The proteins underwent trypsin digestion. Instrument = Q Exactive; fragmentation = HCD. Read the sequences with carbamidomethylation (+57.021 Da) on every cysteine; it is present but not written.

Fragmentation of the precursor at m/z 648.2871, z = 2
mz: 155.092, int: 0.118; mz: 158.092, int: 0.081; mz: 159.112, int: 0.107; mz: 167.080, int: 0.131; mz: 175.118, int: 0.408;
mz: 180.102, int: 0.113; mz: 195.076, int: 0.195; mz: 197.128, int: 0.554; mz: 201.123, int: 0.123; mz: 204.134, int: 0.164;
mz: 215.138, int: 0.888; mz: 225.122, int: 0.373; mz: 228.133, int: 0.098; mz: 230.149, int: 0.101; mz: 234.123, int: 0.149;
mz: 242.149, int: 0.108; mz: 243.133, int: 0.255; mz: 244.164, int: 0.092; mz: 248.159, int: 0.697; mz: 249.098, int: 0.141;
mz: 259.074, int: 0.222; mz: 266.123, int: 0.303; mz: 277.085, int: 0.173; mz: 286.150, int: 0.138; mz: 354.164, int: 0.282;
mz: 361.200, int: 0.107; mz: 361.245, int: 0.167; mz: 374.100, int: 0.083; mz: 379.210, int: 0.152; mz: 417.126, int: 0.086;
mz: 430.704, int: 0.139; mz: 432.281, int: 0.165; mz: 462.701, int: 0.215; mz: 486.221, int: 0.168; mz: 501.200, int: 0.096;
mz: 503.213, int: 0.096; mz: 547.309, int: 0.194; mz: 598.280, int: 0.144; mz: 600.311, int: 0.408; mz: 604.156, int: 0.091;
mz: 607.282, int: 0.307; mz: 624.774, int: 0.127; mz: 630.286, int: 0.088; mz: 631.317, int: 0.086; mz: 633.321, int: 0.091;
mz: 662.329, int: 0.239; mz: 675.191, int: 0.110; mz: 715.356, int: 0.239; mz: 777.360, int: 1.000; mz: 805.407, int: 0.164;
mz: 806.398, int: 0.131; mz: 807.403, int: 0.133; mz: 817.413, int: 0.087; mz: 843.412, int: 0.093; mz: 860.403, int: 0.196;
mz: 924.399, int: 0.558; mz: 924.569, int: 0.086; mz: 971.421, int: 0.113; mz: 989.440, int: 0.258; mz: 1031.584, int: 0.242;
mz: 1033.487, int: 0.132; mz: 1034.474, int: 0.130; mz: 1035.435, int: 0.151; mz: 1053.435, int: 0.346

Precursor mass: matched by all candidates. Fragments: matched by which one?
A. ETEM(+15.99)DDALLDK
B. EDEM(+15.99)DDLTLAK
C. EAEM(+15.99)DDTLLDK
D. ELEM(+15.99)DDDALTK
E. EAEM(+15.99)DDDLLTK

Which one? D, ELEM(+15.99)DDDALTK. Matched fragment ions of the b and y series: 0 for A, 1 for B, 0 for C, 10 for D and 2 for E.

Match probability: 99%
Matched peaks: y2+ 248.159, y3+ 361.245, y4+ 432.281, y5+ 547.309, y6+ 662.329, y7+ 777.360, y8+ 924.399, y8++ 462.701, y9+ 1053.435, b2+ 243.133, y2-H2O+ 230.149, y8-CH4SO+ 860.403, y8-CH4SO++ 430.704, y9-CH4SO+ 989.440, y9-H2O+ 1035.435, b2-H2O+ 225.122, b3-H2O+ 354.164, b4-H2O+ 501.200, a2+ 215.138, int EM(+15.99)-H2O 259.074, int EM(+15.99) 277.085, int DDDA 417.126